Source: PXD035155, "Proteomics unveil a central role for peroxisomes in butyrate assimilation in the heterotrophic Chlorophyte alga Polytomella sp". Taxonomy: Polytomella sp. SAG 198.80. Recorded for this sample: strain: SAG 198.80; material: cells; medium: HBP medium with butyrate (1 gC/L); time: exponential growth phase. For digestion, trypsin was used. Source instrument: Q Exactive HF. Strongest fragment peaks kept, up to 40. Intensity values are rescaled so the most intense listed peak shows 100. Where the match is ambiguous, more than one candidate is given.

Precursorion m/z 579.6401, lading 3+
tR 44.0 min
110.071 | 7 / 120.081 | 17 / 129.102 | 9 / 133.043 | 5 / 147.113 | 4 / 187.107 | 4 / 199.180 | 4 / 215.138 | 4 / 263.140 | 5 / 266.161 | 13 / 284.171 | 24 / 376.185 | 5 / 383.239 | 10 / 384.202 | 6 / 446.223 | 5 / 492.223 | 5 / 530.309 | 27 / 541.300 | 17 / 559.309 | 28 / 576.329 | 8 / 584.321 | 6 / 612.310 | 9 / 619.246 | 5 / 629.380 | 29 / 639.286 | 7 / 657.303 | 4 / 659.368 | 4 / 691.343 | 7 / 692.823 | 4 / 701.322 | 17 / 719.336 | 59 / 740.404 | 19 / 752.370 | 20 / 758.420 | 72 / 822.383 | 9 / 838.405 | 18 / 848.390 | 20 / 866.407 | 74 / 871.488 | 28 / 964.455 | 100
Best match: KTDTLC(cam)FIEVFVHK (prob. 99%)
Bonds covered: 10 of 13
From protein: pyruvate decarboxylase (PPAR00522_LOCUS19080, A0A7S0VED7)
Position in protein: 532-545
Ion assignments: b7 at 866.41, y6 at 758.42, b6 at 719.34, y5 at 629.38, b5 at 559.31, y4 at 530.31, y2 at 284.17, b7-H2O at 848.39, y6-H2O at 740.40, b6-H2O at 701.32, imm. F at 120.08, b5-H2O at 541.30, y2-H2O at 266.16, y3 at 383.24, y1-H2O at 129.10, a6 at 691.34, imm. H at 110.07, internal FVH at 384.20, internal EVF at 376.19, imm. C(cam) at 133.04, b4 at 446.22, internal TL at 215.14, y1 at 147.11